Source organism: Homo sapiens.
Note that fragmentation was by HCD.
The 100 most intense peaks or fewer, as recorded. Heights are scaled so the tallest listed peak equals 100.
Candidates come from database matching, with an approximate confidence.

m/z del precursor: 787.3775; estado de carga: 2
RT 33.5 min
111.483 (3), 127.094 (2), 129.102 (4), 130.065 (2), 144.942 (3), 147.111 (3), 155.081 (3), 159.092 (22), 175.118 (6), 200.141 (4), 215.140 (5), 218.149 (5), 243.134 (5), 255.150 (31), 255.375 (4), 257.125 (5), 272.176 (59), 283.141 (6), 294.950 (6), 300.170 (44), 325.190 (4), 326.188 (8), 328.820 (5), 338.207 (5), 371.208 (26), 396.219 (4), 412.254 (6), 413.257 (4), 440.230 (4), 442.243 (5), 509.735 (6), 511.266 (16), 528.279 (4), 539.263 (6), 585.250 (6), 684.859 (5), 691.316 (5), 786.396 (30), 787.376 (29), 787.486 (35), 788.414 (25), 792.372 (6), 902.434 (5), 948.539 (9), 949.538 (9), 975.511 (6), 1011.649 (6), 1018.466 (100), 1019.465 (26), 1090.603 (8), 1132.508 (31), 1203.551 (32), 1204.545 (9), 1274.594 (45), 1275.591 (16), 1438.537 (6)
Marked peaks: 129.102 y1-H2O, 147.111 y1, 159.092 imm W, 200.141 y2-H2O, 218.149 y2, 257.125 AAN internal, 272.176 a2, 283.141 ANP internal, 300.170 b2, 371.208 b3, 442.243 b4, 509.735 y9++, 539.263 b5-NH3, 585.250 PETQE internal, 691.316 y6, 787.376 parent++, 792.372 y7, 1018.466 y9, 1019.465 y9 isotope, 1132.508 y10, 1203.551 y11, 1204.545 y11 isotope, 1274.594 y12, 1275.591 y12 isotope
First choice: WLAANPETQESEAK
How sure: confident
Elemental formula: C68H104N18O25
Precursor error: -1.0 ppm
Backbone bonds with an ion: 8 of 13
Observed mass: 1572.740 Da
Order taken from the database: W1-L2, P6-E7, Q9-E12